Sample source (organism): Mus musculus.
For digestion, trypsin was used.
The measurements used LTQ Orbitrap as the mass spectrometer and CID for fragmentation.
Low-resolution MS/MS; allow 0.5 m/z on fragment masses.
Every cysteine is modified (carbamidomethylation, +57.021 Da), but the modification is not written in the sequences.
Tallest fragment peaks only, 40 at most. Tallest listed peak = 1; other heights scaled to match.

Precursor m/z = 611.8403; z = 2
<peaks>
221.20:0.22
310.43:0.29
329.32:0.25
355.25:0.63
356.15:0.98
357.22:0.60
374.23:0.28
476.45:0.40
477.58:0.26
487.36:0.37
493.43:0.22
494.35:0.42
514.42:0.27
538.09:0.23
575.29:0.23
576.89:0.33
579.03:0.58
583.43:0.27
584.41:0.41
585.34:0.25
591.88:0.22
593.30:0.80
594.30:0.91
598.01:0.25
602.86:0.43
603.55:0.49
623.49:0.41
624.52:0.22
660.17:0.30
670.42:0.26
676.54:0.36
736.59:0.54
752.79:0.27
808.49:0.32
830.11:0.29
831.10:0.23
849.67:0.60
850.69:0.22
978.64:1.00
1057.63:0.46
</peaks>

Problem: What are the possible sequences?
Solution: MLEIIEAIYK
Probability correct: 0.99

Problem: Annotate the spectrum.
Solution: 978.64: y(8), 356.15: b(3)-H2O, 849.67: y(7), 736.59: y(6), 602.86: p-H2O^2, 494.35: y(4), 623.49: y(5), 476.45: y(4)-H2O, 487.36: b(4), 310.43: y(2), 374.23: b(3), 850.69: y(7) iso1, 624.52: y(5) iso1

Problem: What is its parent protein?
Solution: Hippocalcin-like protein 4 (Hpcal4, Q8BGZ1), residues 121 to 130 (other genes whose proteins hold it: 1).

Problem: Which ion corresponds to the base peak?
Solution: m/z 978.64 = y(8); the last 8 residues (EIIEAIYK), charge 1+.

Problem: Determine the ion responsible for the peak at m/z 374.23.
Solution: For m/z 374.23, the assignment is b(3): the first 3 residues (MLE), charge 1+.

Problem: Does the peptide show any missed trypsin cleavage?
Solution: Count: 0.